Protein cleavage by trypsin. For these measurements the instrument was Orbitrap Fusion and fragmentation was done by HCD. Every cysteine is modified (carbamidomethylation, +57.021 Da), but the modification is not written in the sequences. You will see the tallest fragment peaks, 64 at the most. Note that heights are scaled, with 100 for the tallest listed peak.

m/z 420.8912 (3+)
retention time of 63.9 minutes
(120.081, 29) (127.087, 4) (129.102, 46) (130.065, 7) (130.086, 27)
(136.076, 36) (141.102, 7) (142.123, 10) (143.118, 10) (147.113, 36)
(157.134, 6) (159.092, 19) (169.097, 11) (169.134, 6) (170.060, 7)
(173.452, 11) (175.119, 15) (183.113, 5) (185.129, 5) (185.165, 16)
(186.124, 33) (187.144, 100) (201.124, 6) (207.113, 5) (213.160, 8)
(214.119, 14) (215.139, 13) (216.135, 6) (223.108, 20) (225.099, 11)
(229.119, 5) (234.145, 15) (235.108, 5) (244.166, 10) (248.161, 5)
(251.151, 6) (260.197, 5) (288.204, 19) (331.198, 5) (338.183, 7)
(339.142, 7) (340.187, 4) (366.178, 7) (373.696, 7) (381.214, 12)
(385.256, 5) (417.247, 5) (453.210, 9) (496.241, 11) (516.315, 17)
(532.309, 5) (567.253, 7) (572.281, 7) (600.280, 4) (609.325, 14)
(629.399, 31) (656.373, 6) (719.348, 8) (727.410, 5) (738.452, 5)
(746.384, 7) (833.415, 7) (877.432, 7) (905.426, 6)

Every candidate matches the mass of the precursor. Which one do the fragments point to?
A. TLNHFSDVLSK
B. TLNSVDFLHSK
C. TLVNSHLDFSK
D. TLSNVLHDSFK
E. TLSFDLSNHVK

Option C. In terms of matched b and y ions, the counts are 3 for A, 5 for B, 9 for C, 6 for D and 2 for E.

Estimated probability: 99%
Ion assignments:
120.081  imm F
129.102  y1-H2O
130.086  y1-NH3
147.113  y1
187.144  a2
215.139  b2
216.135  y2-H2O
234.145  y2
338.183  internal SHL
339.142  internal NSH
366.178  internal HLD
373.696  y6++
381.214  y3
453.210  internal SHLD
496.241  y4
609.325  y5
746.384  y6
833.415  y7